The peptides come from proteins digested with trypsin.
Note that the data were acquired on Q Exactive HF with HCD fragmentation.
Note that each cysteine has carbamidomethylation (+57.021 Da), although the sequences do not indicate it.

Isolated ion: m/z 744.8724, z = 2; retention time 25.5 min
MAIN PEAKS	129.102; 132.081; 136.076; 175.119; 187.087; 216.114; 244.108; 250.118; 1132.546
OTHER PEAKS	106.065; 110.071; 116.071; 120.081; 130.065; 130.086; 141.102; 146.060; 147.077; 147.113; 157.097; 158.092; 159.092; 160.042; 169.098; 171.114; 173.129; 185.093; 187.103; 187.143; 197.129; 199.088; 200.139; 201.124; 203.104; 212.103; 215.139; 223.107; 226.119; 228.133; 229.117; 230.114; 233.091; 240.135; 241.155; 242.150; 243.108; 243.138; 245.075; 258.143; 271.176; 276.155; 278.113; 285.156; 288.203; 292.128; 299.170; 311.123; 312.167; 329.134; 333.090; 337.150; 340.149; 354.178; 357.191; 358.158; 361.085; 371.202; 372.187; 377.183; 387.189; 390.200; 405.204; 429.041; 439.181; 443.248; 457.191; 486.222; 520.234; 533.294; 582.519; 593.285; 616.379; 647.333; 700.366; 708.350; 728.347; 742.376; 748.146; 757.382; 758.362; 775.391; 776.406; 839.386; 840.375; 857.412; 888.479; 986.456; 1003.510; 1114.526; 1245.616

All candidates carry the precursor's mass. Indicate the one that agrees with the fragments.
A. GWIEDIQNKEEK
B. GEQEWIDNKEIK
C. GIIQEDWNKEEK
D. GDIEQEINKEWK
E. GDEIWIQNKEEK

A, sequence GWIEDIQNKEEK.

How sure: 99%
Explained peaks:
| m/z | ion |
|---|---|
| 147.11 | y(1) |
| 276.16 | y(2) |
| 405.20 | y(3) |
| 533.29 | y(4) |
| 647.33 | y(5) |
| 775.39 | y(6) |
| 888.48 | y(7) |
| 1003.51 | y(8) |
| 1132.55 | y(9) |
| 1245.62 | y(10) |
| 244.11 | b(2) |
| 357.19 | b(3) |
| 129.10 | y(1)-H2O |
| 130.09 | y(1)-NH3 |
| 258.14 | y(2)-H2O |
| 387.19 | y(3)-H2O |
| 757.38 | y(6)-H2O |
| 758.36 | y(6)-NH3 |
| 1114.53 | y(9)-H2O |
| 216.11 | a(2) |
| 340.15 | internal-IED-H2O |
| 354.18 | internal-NKE-H2O |
| 358.16 | internal-IED |
| 371.20 | internal-QNK |
| 372.19 | internal-NKE |
| 486.22 | internal-EDIQ |
| 159.09 | imm. W |